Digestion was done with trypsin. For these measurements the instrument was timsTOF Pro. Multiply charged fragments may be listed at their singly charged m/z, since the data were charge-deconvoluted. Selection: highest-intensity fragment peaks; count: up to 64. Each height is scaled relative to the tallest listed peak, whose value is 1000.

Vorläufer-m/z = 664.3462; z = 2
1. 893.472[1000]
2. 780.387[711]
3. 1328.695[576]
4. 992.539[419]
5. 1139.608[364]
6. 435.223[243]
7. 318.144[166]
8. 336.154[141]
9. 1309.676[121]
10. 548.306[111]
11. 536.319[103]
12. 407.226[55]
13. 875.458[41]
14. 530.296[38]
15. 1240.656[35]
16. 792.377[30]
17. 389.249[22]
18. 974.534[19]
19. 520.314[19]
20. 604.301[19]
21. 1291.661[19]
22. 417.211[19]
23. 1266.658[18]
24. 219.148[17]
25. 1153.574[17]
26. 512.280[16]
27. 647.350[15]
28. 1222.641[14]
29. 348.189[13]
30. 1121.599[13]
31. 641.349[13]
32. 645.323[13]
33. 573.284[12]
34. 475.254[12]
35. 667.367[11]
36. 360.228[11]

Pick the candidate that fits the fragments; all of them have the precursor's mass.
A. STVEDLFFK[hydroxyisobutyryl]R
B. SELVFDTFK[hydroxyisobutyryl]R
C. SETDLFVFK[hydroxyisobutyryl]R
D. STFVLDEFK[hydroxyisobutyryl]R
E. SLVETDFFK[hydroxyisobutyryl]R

Candidate D, STFVLDEFK[hydroxyisobutyryl]R. Count the b and y ions that match: 6 for A, 5 for B, 5 for C, 12 for D and 5 for E.

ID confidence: very likely
Peak identities: 318.144 b3-18 | 336.154 b3 | 348.189 int(TFV) | 360.228 int(FVL) | 389.249 y2 | 407.226 a4 | 417.211 b4-18 | 435.223 b4 | 475.254 int(FVLD) | 520.314 a5 | 530.296 b5-18 | 536.319 y3 | 548.306 b5 | 645.323 b6-18 | 647.350 y4-18 | 780.387 y5 | 792.377 b7 | 875.458 y6-18 | 893.472 y6 | 974.534 y7-18 | 992.539 y7 | 1121.599 y8-18 | 1139.608 y8 | 1153.574 b9 | 1222.641 y9-18 | 1240.656 y9